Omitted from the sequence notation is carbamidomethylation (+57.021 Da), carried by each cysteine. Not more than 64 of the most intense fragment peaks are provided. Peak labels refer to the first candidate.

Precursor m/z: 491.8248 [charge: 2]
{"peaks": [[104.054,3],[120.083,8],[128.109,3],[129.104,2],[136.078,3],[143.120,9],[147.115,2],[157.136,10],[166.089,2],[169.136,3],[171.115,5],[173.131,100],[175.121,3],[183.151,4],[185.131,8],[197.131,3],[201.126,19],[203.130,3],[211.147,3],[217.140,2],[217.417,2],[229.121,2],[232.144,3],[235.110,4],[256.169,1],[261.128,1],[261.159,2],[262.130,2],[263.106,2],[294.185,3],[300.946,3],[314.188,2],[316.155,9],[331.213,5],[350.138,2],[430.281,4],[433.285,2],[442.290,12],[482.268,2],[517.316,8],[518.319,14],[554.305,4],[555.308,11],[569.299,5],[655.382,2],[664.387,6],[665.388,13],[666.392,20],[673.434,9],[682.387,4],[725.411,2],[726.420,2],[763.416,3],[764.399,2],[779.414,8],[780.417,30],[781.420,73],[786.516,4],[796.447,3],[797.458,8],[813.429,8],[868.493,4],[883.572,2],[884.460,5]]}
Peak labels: 147.115: y(1), 261.159: y(3), 673.434: y(7), 786.516: y(8), 883.572: y(9), 442.290: y(9)^2+, 197.131: b(2), 129.104: y(1)-18, 433.285: y(9)-18^2+, 169.136: a(2)
Interpretation: VPITVVIGGK (90%)
Monoisotopic mass: 981.6223 Da | Explained intensity: 8% | Bond coverage: 5 of 9 | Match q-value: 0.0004 | Species: Carnobacterium maltaromaticum
Looks chimeric with: SIDFSVVGR (2+, m/z 490.27): 175.121: y(1), 201.126: b(2), 232.144: y(2), 316.155: b(3), 331.213: y(3), 430.281: y(4), 517.316: y(5), 664.387: y(6), 779.414: y(7)

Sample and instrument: Recorded for this sample: material: bacterial cells; medium: meat simulation medium; time: exponential growth phase. The sample was digested using trypsin. MS/MS on Q Exactive HF-X, fragmentation by HCD.